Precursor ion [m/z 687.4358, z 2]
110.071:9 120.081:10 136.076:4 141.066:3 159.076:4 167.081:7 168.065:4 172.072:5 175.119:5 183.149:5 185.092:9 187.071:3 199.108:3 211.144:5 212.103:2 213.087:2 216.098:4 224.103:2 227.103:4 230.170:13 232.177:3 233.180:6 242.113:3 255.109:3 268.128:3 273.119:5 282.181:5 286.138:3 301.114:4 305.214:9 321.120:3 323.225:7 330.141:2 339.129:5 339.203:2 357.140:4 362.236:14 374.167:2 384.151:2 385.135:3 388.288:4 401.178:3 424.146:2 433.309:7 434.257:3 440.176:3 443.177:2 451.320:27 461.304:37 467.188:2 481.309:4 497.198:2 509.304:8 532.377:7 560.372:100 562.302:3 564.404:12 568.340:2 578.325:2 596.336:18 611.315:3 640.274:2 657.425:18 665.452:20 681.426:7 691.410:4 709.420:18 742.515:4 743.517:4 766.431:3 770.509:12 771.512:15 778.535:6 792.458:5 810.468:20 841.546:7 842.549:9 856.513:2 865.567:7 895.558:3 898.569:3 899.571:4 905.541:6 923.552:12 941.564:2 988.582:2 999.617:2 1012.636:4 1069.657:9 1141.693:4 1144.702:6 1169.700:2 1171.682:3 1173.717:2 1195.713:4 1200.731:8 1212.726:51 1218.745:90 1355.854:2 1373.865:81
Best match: [TMTpro]-GFSITLK[TMTpro] (0.99)
Modified residues: a TMTpro tag on the N-terminus and a TMTpro tag on K7 | Monoisotopic mass: 1372.8575 Da | Matched intensity: 34% | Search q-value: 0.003 | Source protein: Solute carrier family 25 member 3 (Slc25a3, P16036) | Position in protein: 100-106 | Precursor neutral mass: 1372.857 Da
Matched peaks:
- F immonium, 120.08
- tag ion, 305.21
- b1, 362.24
- y1-18, 433.31
- y1, 451.32
- a2, 481.31
- b2, 509.30
- y2, 564.40
- a3, 568.34
- b3-18, 578.33
- b3, 596.34
- y3, 665.45
- a4, 681.43
- b4-18, 691.41
- b4, 709.42
- y4, 778.54
- b5-18, 792.46
- b5, 810.47
- y5, 865.57
- a6, 895.56
- b6-18, 905.54
- b6, 923.55
- y6, 1012.64
- prec, 1373.87

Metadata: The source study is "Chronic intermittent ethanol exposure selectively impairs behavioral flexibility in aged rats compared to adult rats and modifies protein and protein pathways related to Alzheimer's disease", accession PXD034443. The specimen is from Rattus norvegicus. Digestion protease: trypsin. The peptides were measured on Q Exactive HF.